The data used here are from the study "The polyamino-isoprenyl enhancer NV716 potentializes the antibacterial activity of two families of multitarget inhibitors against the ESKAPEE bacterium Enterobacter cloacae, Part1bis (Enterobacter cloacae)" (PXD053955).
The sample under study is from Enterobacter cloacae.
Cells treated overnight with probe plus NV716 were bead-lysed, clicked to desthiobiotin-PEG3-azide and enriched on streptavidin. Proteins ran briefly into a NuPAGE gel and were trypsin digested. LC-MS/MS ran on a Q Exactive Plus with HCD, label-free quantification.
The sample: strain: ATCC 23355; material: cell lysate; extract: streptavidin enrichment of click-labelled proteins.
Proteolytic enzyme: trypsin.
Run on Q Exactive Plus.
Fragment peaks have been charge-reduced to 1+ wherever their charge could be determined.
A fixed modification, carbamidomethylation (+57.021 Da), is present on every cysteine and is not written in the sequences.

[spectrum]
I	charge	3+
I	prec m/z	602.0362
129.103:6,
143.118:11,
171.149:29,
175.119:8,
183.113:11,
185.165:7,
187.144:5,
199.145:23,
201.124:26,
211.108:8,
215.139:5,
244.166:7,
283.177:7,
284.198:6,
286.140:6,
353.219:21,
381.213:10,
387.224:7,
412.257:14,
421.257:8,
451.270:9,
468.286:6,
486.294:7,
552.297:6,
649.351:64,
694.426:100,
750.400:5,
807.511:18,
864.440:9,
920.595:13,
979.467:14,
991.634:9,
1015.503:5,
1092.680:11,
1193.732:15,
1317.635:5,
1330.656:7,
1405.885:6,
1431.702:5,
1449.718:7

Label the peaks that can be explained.
  244.166 y2 +PK
  412.257 y4 +PA
  694.426 y7 +PGK
  807.511 y8 +I
  920.595 y9 +L
  991.634 y10 +A
  1092.680 y11 +T
  1193.732 y12 +T
  1405.885 y14 +IV
  286.140 b3 +EVG
  129.103 y1-H2O
  211.108 b2-H2O
  381.213 b4-H2O
  201.124 a2
  283.177 int PGK
  284.198 int GII
  387.224 int TTAL
  451.270 int PGKPA

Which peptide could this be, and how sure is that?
{"EVGIIVTTALIPGKPAPK": "almost certain, 99%"}